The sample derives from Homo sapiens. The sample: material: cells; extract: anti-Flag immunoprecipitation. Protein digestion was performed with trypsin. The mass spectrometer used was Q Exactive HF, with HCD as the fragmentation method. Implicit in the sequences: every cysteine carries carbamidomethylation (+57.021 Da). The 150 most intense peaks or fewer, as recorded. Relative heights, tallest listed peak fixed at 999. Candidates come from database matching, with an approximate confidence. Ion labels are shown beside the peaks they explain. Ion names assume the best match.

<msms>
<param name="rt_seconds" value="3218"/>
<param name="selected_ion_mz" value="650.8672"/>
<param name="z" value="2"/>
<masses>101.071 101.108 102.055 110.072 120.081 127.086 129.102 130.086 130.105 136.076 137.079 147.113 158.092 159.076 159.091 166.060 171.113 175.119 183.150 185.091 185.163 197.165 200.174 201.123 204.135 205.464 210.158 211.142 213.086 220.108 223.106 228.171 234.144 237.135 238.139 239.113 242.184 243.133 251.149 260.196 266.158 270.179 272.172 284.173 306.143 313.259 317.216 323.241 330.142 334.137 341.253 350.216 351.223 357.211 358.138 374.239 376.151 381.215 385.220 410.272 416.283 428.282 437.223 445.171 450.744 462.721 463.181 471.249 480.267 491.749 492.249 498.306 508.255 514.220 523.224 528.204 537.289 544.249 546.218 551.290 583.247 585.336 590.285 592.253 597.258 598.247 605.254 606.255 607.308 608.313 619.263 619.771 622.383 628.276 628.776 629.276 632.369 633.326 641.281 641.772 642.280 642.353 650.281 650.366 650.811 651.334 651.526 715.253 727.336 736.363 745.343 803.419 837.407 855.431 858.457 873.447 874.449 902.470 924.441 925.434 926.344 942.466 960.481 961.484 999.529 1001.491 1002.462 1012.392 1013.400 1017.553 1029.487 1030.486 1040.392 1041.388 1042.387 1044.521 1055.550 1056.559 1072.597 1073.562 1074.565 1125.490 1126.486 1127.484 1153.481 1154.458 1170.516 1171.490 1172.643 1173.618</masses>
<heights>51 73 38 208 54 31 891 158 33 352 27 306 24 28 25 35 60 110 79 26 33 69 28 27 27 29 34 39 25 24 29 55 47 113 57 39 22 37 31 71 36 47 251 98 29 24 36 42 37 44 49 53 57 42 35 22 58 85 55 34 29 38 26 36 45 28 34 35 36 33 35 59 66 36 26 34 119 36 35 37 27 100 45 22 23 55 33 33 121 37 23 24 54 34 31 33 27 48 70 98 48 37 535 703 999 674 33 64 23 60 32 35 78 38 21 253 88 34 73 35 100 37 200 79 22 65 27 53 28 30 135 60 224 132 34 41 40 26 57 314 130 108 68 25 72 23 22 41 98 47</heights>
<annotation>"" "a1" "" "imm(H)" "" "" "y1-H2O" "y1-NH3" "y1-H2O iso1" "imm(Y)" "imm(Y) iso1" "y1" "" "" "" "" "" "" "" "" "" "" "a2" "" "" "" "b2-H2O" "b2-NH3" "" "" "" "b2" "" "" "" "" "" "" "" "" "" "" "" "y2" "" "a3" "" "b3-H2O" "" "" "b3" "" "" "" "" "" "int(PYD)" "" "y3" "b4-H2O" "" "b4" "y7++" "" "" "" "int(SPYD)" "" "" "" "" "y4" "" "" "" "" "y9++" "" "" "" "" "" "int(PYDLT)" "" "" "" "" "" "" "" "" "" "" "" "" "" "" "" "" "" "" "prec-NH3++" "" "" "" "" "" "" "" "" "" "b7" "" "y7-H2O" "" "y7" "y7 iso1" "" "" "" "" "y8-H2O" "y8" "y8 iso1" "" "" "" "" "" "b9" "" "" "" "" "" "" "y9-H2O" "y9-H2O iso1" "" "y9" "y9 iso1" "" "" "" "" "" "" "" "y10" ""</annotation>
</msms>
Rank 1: KVLSPYDLTHK (prob. 0.99)
Mods: none
Chemical formula: C60H97N15O17
Mass error: +0.9 ppm
Cleavages seen: 8 of 10
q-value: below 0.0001
Protein: Large ribosomal subunit protein uL16m (MRPL16, Q9NX20)
Position in protein: 228-238
Taxon: Homo sapiens